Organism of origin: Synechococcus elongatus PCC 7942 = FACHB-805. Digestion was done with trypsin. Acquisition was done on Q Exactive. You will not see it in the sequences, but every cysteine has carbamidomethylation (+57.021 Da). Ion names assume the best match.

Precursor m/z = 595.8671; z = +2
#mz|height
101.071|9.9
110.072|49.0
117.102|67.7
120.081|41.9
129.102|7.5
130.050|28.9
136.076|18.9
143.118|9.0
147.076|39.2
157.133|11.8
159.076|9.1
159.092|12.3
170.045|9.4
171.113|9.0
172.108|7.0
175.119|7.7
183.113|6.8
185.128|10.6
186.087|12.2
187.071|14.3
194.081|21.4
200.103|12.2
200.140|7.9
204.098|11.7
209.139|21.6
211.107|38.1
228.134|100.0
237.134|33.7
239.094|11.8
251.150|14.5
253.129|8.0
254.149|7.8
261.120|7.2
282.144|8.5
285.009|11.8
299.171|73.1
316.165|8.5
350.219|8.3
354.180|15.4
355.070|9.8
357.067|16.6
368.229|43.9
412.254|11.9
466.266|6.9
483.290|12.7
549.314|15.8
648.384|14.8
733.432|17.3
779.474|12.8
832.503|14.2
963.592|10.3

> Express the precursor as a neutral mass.
The value is 1189.720 Da, the product of (m/z − 1.00728) and 2.

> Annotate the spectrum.
368.229 [y3], 779.474 [y7], 963.592 [y9], 228.134 [b2], 299.171 [b3], 412.254 [b4], 483.290 [b5], 350.219 [y3-H2O], 211.107 [b2-NH3], 282.144 [b3-NH3], 466.266 [b5-NH3], 200.140 [a2], 101.071 [immonium Q], 110.072 [immonium H]

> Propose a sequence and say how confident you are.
{"VQAIANLLHVL": "99%"}

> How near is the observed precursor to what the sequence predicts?
The error is +1.1 ppm, given a calculated m/z of 595.8664.

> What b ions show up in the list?
b2, b3, b4 and b5.

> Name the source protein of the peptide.
Homoserine dehydrogenase (Synpcc7942_2090, Q31LE9), residues 435 to 445 (not unique: other genes encoding it, 2).